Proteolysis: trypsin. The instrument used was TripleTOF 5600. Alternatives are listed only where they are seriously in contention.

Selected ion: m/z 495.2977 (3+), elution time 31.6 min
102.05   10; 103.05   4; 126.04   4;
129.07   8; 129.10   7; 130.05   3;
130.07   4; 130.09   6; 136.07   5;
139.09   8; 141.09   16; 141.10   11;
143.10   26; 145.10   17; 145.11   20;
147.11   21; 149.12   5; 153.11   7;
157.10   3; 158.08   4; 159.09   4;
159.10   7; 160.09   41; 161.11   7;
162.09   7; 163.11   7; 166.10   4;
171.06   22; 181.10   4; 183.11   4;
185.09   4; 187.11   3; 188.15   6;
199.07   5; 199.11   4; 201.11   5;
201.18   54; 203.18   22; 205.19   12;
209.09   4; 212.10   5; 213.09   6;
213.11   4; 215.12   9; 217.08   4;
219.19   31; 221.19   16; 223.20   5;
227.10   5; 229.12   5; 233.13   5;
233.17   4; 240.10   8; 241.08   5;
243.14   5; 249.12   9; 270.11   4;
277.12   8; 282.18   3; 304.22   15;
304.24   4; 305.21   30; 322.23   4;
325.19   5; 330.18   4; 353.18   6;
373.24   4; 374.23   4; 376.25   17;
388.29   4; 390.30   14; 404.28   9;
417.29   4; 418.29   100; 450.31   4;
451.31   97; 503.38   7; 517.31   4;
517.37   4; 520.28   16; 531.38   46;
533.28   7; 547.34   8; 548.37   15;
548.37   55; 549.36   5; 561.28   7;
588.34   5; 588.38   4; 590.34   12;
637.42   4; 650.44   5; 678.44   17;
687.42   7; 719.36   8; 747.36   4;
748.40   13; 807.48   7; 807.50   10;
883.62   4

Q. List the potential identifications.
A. (+304.21)-LIFEEPK(+304.21)
Chance of being right: 0.90
Not ruled out: none in contention

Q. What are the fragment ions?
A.
102.05	imm(E)
390.30	a1
418.29	b1
451.31	y1
503.38	a2
531.38	b2
548.37	y2
650.44	a3
678.44	b3
807.48	b4